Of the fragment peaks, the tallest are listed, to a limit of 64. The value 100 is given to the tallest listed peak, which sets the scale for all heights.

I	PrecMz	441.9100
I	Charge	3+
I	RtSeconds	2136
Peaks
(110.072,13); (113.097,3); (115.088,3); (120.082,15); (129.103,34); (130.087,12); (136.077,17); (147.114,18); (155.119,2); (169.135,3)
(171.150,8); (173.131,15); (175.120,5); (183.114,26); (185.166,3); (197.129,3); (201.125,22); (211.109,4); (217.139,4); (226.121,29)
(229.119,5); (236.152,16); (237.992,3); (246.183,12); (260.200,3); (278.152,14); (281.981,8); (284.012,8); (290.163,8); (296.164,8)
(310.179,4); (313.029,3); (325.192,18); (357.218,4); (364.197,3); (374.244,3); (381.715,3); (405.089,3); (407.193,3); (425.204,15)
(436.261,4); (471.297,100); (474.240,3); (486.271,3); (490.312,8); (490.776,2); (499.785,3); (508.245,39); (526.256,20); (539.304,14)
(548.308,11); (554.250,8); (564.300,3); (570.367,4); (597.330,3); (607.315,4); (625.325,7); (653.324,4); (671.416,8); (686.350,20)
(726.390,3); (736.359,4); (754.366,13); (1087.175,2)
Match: EVPPTETVPQVK
Confidence: high, 90%
PTMs: none
Share of listed intensity explained: 56%
Bond coverage: 8 of 11
Protein: REST corepressor 1 (RCOR1, Q9UKL0)
Observed mass: 1322.708 Da
Residues the ladder does not order: E1-V2, P4-E6
Ions assigned:
| m/z | ion |
|---|---|
| 129.103 | y1-H2O+ |
| 130.087 | y1-NH3+ |
| 147.114 | y1+ |
| 201.125 | a2+ |
| 211.109 | b2-H2O+ |
| 229.119 | b2+ |
| 236.152 | y4++ |
| 246.183 | y2+ |
| 278.152 | int. PPT-H2O |
| 296.164 | int. PPT |
| 325.192 | int. VPQ |
| 357.218 | y3-NH3+ |
| 374.244 | y3+ |
| 425.204 | int. PPTE |
| 471.297 | y4+ |
| 490.776 | y9-H2O++ |
| 499.785 | y9++ |
| 526.256 | int. PPTET |
| 539.304 | y10-H2O++ |
| 548.308 | y10++ |
| 570.367 | y5+ |
| 625.325 | a6+ |
| 653.324 | b6+ |
| 671.416 | y6+ |
| 736.359 | b7-H2O+ |
| 754.366 | b7+ |

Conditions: Source organism: Homo sapiens. Digest: trypsin. Frag. method: HCD.